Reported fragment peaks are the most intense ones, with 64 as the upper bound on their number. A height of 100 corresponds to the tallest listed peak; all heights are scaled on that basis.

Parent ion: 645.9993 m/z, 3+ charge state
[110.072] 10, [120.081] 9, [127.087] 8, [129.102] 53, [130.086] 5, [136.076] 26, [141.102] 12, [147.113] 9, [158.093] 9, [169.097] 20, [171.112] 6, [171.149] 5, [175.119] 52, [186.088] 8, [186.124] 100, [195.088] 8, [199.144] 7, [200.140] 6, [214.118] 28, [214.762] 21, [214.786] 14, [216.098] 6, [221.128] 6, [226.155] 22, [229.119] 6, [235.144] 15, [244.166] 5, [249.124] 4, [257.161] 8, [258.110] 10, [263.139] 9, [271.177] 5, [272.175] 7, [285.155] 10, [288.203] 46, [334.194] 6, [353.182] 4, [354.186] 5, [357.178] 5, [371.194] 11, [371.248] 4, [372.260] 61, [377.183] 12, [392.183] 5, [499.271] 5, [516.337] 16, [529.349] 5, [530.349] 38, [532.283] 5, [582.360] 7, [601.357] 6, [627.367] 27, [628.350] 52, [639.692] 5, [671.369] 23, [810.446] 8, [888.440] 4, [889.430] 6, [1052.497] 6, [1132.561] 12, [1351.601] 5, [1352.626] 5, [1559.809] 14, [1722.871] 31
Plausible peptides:
1. NVYVEAKGEQFPSDPKK: 90%
Modifications: none
Molecular formula: C87H134N22O28
Monoisotopic mass: 1934.9738 Da
Error: +1.2 ppm
Bonds covered: 6 of 16
Peak labels:
- a2, 186.124
- y3, 372.260
- y1-H2O, 129.102
- y15, 1722.871
- b2, 214.118
- immonium Y, 136.076
- y6, 671.369
- y4-H2O(2+), 235.144
- y14, 1559.809
- y10, 1132.561
- b3, 377.183
- y1, 147.113
- immonium F, 120.081
- internal AKG, 257.161
- y1-NH3, 130.086
- internal YVE, 392.183

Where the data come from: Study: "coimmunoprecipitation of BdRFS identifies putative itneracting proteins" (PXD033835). The biological material was derived from Brachypodium distachyon. Recorded for this sample: material: leaf; health: healthy; extract: co-immunoprecipitation eluate, in-gel trypsin digest. Cleaved with trypsin. Analysis was carried out on Q Exactive HF. The peak lists were processed by MaxQuant, which moves fragments of known charge to their 1+ m/z.